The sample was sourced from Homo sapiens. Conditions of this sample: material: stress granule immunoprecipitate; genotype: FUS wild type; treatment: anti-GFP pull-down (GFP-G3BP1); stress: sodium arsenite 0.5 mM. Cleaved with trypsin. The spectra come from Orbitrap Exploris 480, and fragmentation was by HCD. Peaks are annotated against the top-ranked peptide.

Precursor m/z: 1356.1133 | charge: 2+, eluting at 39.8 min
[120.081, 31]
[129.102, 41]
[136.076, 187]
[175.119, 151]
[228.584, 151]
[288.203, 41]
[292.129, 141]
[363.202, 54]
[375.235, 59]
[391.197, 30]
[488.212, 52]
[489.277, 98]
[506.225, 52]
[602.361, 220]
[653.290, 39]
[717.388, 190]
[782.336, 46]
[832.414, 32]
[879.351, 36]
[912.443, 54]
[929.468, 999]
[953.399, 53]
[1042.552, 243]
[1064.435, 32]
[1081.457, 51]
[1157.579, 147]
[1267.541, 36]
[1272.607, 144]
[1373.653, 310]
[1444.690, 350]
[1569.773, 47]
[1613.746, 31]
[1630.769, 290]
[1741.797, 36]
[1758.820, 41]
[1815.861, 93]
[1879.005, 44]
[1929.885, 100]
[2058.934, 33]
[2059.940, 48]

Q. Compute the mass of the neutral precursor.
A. The neutral mass is 2710.212 Da, from (m/z − 1.00728) × 2.

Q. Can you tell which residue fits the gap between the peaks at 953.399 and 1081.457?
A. With a residue mass of 128.059, glutamine (Q) matches the gap of 128.058.

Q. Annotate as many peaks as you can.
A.
* 175.119 = y1
* 288.203 = y2
* 375.235 = y3
* 489.277 = y4
* 602.361 = y5
* 717.388 = y6
* 832.414 = y7
* 929.468 = y8
* 1042.552 = y9
* 1157.579 = y10
* 1272.607 = y11
* 1373.653 = y12
* 1444.690 = y13
* 1630.769 = y14
* 1758.820 = y15
* 1815.861 = y16
* 1929.885 = y17
* 2058.934 = y18
* 292.129 = b3
* 391.197 = b4
* 506.225 = b5
* 653.290 = b6
* 782.336 = b7
* 953.399 = b9
* 1081.457 = b10
* 1267.541 = b11
* 912.443 = y8-NH3
* 1613.746 = y14-NH3
* 1741.797 = y15-NH3
* 488.212 = b5-H2O
* 879.351 = b8-NH3
* 1064.435 = b10-NH3
* 363.202 = a4
* 120.081 = F immonium
* 136.076 = Y immonium
* 2059.940 = y18 isotope

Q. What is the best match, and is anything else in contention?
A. AGYVDFENGQWATDDIPDDLNSIR [very strong, 99%]

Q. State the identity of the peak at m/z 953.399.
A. mz=953.399; ion=b9; description=the first 9 residues (AGYVDFENG), charge 1+

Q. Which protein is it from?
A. Double-stranded RNA-specific adenosine deaminase (ADAR, P55265), residues 444 to 467.

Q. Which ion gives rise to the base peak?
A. The annotation at m/z 929.468 is y8, which stands for the last 8 residues (PDDLNSIR), charge 1+.

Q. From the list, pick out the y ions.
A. y1, y2, y3, y4, y5, y6, y7, y8, y9, y10, y11, y12, y13, y14, y15, y16, y17 and y18.